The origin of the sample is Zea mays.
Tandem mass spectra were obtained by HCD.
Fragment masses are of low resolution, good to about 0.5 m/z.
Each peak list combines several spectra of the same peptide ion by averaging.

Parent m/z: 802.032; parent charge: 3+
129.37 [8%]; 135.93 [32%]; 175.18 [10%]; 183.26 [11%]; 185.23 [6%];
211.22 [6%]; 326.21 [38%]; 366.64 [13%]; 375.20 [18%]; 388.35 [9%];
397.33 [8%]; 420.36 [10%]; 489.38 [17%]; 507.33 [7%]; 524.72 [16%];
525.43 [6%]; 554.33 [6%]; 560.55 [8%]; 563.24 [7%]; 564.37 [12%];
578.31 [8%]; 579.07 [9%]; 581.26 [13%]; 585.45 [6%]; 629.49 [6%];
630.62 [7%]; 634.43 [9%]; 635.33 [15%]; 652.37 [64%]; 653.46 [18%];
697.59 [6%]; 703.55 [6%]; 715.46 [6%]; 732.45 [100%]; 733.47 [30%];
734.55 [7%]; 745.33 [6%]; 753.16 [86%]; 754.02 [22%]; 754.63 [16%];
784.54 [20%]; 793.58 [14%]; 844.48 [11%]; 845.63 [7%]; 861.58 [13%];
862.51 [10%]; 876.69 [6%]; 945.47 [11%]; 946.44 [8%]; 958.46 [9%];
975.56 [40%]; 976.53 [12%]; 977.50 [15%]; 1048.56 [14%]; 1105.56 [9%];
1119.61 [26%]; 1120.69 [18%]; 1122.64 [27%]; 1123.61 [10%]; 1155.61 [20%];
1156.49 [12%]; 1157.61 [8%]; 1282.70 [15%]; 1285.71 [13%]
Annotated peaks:
y8: 732.45
b6: 652.37
y10: 975.56
y8 13C: 733.47
y11: 1122.64
b11: 1119.61
b6 13C: 653.46
b7^2: 375.20
b11 13C: 1120.69
y5-18 or b9^2: 489.38
b9: 977.50
y7 or b6-17: 635.33
b12: 1282.70
b10: 1048.56
y12: 1285.71
y9: 861.58
b5: 581.26
y10 13C: 976.53
y6: 564.37
b8-18 or y9-17: 844.48
y1: 175.18
y4: 420.36
y11 13C: 1123.61
y11-17: 1105.56
b6-18 or y12-18^2: 634.43
y10-17: 958.46
b11^2: 560.55
b5-18: 563.24
y5: 507.33
b16-18^2: 876.69
Top candidate: HEAQDAPIDAAYFNEPAGSSSAR 99%
Molecular formula: C102H150N30O38
Calculated mass: 2403.0727 Da
Matched intensity: 56%
Bond coverage: 14 of 22
Residues the ladder does not order: H1-D5, I8-D9, P16-A17, S20-A22